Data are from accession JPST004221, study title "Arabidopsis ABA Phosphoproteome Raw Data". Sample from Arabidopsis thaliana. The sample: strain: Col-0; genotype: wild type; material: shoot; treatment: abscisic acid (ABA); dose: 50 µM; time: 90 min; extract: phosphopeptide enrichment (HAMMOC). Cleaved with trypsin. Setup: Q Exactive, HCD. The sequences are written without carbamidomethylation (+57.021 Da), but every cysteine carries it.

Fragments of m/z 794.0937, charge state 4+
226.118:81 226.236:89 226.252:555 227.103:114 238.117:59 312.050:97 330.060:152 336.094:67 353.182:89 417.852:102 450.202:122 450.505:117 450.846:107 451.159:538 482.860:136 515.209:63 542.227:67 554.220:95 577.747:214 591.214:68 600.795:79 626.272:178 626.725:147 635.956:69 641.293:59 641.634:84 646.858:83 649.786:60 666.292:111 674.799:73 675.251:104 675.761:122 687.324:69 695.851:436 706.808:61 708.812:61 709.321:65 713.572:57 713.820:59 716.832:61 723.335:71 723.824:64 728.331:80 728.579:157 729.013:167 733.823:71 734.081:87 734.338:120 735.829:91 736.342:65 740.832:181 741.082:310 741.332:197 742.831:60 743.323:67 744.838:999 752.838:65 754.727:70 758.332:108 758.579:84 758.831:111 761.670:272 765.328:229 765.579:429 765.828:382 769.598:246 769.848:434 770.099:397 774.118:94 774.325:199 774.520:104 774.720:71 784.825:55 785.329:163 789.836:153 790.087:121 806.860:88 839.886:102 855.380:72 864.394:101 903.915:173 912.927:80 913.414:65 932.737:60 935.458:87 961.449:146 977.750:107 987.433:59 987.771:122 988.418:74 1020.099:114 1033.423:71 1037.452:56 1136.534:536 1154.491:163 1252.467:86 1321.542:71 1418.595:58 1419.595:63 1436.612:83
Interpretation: S(+79.97)PS(+79.97)PLHHHQAPPPPPPQSSFHHEQDQP
Estimated probability: 90%
Mods: phosphorylation on S1 and phosphorylation on S3
Calculated monoisotopic mass: 3172.3342 Da
Precursor mass error: +3.6 ppm
Bonds covered: 8 of 26
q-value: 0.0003
Observed mass: 3172.346 Da
Residues the ladder does not order: S1-Q9, P16-S19, F20-Q26
Peak identities:
1037.452,y(8)
1436.612,y(12)
864.394,y(15)(2+) +PPP
912.927,y(16)(2+) +P
961.449,y(17)(2+) +P
641.293,y(17)(3+)
591.214,b(9)(2+)
1252.467,b(10) +A
626.725,b(10)(2+)
675.251,b(11)(2+) +P
450.505,b(11)(3+)
482.860,b(12)(3+) +P
515.209,b(13)(3+) +P
1020.099,b(26)(3+)
226.118,y(2)-H2O
227.103,y(2)-NH3
554.220,y(9)-NH3(2+)
1321.542,y(11)-H2O
1418.595,y(12)-H2O
1419.595,y(12)-NH3
758.332,y(13)-H2O(2+)
758.831,y(13)-NH3(2+)
806.860,y(14)-H2O(2+)
855.380,y(15)-H2O(2+)
903.915,y(16)-H2O(2+)
542.227,b(9)-H3PO4(2+)
1154.491,b(10)-H3PO4
577.747,b(10)-H3PO4(2+)
626.272,b(11)-H3PO4(2+)
674.799,b(12)-H3PO4(2+)
723.335,b(13)-H3PO4(2+)
769.598,precursor-H3PO4(4+)
789.836,precursor-NH3(4+)
769.848,precursor-H3PO4(4+) isotope
770.099,precursor-H3PO4(4+) 2nd isotope
790.087,precursor-NH3(4+) isotope